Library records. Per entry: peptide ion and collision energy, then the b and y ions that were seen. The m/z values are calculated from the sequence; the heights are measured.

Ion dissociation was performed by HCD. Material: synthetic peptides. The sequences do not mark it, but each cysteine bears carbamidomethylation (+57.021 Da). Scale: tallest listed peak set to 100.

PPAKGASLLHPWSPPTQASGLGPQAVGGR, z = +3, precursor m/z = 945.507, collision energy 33
175.119 13 y1
195.113 5 b2
266.150 6 b3
289.162 10 y3
388.230 4 y4
394.245 10 b4
451.266 2 b5
459.267 3 y5
486.785 20 b10^2+
522.303 3 b6
535.311 8 b11^2+
628.351 10 b12^2+
671.867 13 b13^2+
684.379 8 y7
698.371 7 y15^2+
720.393 7 b14^2+
722.420 5 b8
741.400 18 y8
746.897 100 y16^2+
790.413 6 y17^2+
819.444 4 b16^2+
835.504 10 b9
911.506 13 y10
931.979 9 y19^2+
972.562 39 b10
998.538 19 y11
1000.508 5 y20^2+
1047.560 3 b21^2+
1069.575 17 y12
1197.633 8 y13
1298.681 6 y14
1342.727 12 b13
1395.734 18 y15
1492.787 30 y16
1579.819 13 y17
1862.951 4 y19

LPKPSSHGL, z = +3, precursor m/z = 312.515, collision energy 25
132.102 1 y1
189.123 2 y2
299.153 5 y6^2+
326.182 7 y3
363.201 8 y7^2+
374.211 1 b7^2+
402.722 2 b8^2+
411.727 34 y8^2+
413.214 4 y4
500.246 4 y5
597.299 100 y6
725.394 4 y7

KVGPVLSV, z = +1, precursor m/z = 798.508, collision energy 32
118.086 1 y1
205.118 16 y2
228.171 7 b2
285.192 15 b3
318.202 44 y3
382.245 7 b4
417.271 3 y4
481.313 58 b5
514.324 60 y5
571.345 75 y6
594.397 100 b6
670.413 20 y7
681.429 45 b7

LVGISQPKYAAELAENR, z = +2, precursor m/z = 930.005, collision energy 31
175.119 7 y1
213.160 15 b2
270.181 38 b3
289.162 15 y2
383.265 8 b4
418.204 2 y3
470.297 6 b5
489.242 7 y4
598.356 10 b6
602.326 14 y5
631.330 20 y11^2+
731.368 7 y6
738.876 11 y13^2+
795.418 6 y14^2+
802.405 16 y7
823.928 31 y15^2+
873.442 34 y8
986.567 3 b9
1036.506 28 y9
1057.604 2 b10
1164.601 8 y10
1261.654 100 y11
1389.712 9 y12
1476.744 17 y13

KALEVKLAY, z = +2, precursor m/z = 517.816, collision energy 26
182.081 57 y1
200.139 30 b2
253.118 71 y2
313.223 30 b3
366.202 11 y3
391.760 19 b7^2+
418.250 2 y7^2+
427.279 100 b8^2+
442.266 18 b4
494.297 31 y4
541.334 58 b5
593.366 40 y5
669.429 44 b6
722.408 42 y6
782.513 63 b7
835.492 88 y7
853.551 27 b8
906.529 95 y8

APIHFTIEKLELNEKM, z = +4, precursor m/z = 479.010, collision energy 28
150.058 27 y1
169.097 8 b2
278.153 8 y2
334.182 5 b6^2+
419.240 4 b4
521.239 6 y4
544.620 30 y13^3+
567.297 7 y9^2+
582.315 32 y14^3+
614.666 100 y15^3+
623.839 19 y10^2+
634.323 8 y5
640.356 5 b11^2+
674.363 22 y11^2+
747.897 16 y12^2+
763.365 9 y6
816.427 24 y13^2+

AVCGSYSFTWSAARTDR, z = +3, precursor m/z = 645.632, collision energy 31
171.113 9 b2
175.119 11 y1
331.143 5 b3
481.744 3 y8^2+
532.268 7 y9^2+
605.802 11 y10^2+
649.318 34 y11^2+
730.849 26 y12^2+
774.365 27 y13^2+
802.876 79 y14^2+
882.892 100 y15^2+
932.426 1 y16^2+

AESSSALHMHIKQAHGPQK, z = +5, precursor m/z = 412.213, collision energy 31
147.113 65 y1
201.087 76 b2
275.171 7 y2
283.656 9 y5^2+
372.224 25 y3
429.246 100 y4
447.251 40 y8^2+
471.251 77 y12^3+
503.793 21 y9^2+
508.945 54 y13^3+
532.624 43 y14^3+
561.635 80 y15^3+
566.305 38 y5
572.323 49 y10^2+
590.646 35 y16^3+
637.342 34 y6
637.843 81 y11^2+
706.372 91 y12^2+
762.914 39 y13^2+
765.400 41 y7
798.433 23 y14^2+
893.495 38 y8
1006.579 12 y9
1143.638 7 y10

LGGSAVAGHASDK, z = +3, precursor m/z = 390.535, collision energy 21
147.113 3 y1
171.113 13 b2
228.134 2 b3
262.140 1 y2
279.138 1 y5^2+
307.648 1 y6^2+
315.166 2 b4
343.167 4 y7^2+
349.172 2 y3
375.698 1 b9^2+
386.203 2 b5
392.701 8 y8^2+
420.209 3 y4
428.220 7 y9^2+
471.736 8 y10^2+
500.246 33 y11^2+
512.246 1 b12^2+
528.757 100 y12^2+
557.268 3 y5
614.289 12 y6
685.326 23 y7
784.395 8 y8
855.432 2 y9

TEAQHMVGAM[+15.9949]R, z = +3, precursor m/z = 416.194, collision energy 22
175.119 3 y1
231.098 32 b2
284.130 6 b5^2+
349.650 6 b6^2+
393.191 3 y3
399.184 4 b7^2+
409.194 16 y7^2+
450.213 19 y4
473.223 4 y8^2+
508.742 100 y9^2+
549.281 10 y5
573.263 30 y10^2+
680.322 6 y6
698.293 3 b6
817.381 3 y7

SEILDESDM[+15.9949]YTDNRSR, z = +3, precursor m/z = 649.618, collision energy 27
175.119 1 y1
217.082 53 b2
266.651 1 y4^2+
330.166 27 b3
374.688 1 y6^2+
443.250 4 b4
529.738 6 y8^2+
532.295 4 y4
558.277 1 b5
630.767 11 y10^2+
695.289 20 y11^2+
752.802 86 y12^2+
809.344 100 y13^2+
865.886 58 y14^2+

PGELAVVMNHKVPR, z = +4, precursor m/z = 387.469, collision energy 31
155.081 17 b2
175.119 14 y1
186.124 2 y3^2+
272.172 36 y2
284.124 79 b3
318.701 38 y5^2+
327.520 2 y8^3+
371.240 35 y3
375.722 29 y6^2+
397.208 57 b4
441.242 71 y7^2+
468.245 58 b5
490.777 100 y8^2+
499.335 49 y4
540.311 19 y9^2+
567.314 8 b6
575.829 2 y10^2+
636.394 26 y5
750.437 26 y6
881.477 13 y7

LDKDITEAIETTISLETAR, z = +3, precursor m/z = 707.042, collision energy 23
175.119 4 y1
229.118 1 b2
246.156 4 y2
347.204 11 y3
357.213 1 b3
395.227 5 y7^2+
408.211 1 b7^2+
443.729 8 b8^2+
445.751 3 y8^2+
472.240 1 b4
476.246 25 y4
496.275 7 y9^2+
500.271 7 b9^2+
560.796 3 y10^2+
564.793 16 b10^2+
585.324 6 b5
589.330 27 y5
615.317 11 b11^2+
617.338 2 y11^2+
652.856 1 y12^2+
665.840 9 b12^2+
676.362 100 y6
686.372 7 b6
722.383 4 b13^2+
765.898 8 b14^2+
789.446 45 y7
815.415 7 b7
822.441 1 b15^2+
886.452 23 b8
886.962 2 b16^2+
890.494 21 y8
937.486 1 b17^2+
946.005 1 y17^2+
991.542 23 y9
999.536 15 b9
1120.584 14 y10
1128.578 9 b10
1229.626 4 b11
1330.674 4 b12